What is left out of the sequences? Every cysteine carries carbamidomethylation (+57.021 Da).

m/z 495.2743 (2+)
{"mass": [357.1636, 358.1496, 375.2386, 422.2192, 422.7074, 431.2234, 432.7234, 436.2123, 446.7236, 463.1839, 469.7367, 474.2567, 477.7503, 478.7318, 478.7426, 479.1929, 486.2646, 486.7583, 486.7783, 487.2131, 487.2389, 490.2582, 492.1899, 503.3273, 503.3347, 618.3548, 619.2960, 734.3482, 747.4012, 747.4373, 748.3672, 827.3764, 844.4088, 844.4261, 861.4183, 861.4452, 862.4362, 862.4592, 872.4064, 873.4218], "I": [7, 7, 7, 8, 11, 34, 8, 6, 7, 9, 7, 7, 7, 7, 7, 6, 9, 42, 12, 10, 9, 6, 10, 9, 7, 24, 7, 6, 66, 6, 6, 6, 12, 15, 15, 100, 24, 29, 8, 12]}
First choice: KNEDISRK 0.99
Molecular formula: C40H72N14O15
Precursor mass error: +3.9 ppm
Backbone bonds with an ion: 5 of 7
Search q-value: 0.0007
Ion assignments:
- 422.2192: b7²⁺
- 422.7074: y7-NH3²⁺
- 431.2234: y7²⁺
- 486.2646: prec-H2O²⁺
- 486.7583: prec-NH3²⁺
- 487.2131: b4
- 503.3273: y4
- 618.3548: y5
- 747.4012: y6
- 844.4088: y7-NH3
- 861.4452: y7

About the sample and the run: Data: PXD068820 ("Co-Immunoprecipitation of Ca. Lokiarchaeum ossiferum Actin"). The sample was prepared from Candidatus Lokiarchaeum ossiferum. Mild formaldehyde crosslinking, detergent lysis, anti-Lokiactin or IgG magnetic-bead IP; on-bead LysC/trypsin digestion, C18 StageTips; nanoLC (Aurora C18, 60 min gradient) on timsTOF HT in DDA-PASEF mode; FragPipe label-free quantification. Sample conditions: material: formaldehyde-crosslinked cell lysate; treatment: anti-Lokiactin antibody pull-down; extract: immunoprecipitation, on-bead digest. Digestion enzyme: trypsin. Tandem mass spectra were obtained on timsTOF HT.